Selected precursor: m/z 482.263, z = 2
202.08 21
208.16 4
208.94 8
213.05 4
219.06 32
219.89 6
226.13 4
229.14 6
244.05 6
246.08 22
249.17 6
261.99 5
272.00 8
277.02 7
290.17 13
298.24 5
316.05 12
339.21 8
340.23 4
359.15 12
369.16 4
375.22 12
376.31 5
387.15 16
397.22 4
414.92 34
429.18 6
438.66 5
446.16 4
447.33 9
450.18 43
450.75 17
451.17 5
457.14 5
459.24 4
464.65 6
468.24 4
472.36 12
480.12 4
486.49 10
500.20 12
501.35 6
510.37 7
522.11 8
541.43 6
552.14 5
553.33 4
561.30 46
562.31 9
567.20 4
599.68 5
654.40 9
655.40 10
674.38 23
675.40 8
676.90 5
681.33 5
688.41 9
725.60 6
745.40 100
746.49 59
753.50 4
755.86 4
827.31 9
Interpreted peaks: 246.08 y2 +VK, 359.15 y3 +L, 561.30 y5 +SD, 674.38 y6 +I, 745.40 y7 +A, 219.06 b2 +AM(+15.99), 290.17 b3 +A, 272.00 b3-H2O, 375.22 a4, 562.31 y5 isotope, 675.40 y6 isotope, 746.49 y7 isotope
Leading candidate: AM(+15.99)AISDLVK
Estimated confidence: 0.98
Modifications: oxidation on M2 | Intensity explained: 45% | Protein match: T-complex protein 1 subunit beta (CCT2, Q940P8) | Residues: 27-35 | Organism: Arabidopsis thaliana

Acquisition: Species: Arabidopsis thaliana. Conditions of this sample: genotype: DCS5 overexpression (YFP tag); treatment: immunoprecipitation bait DCS5 (YFP tag). The proteins had been digested by trypsin. Instrument: Orbitrap Fusion, HCD. Fragment m/z values are accurate only to about 0.5.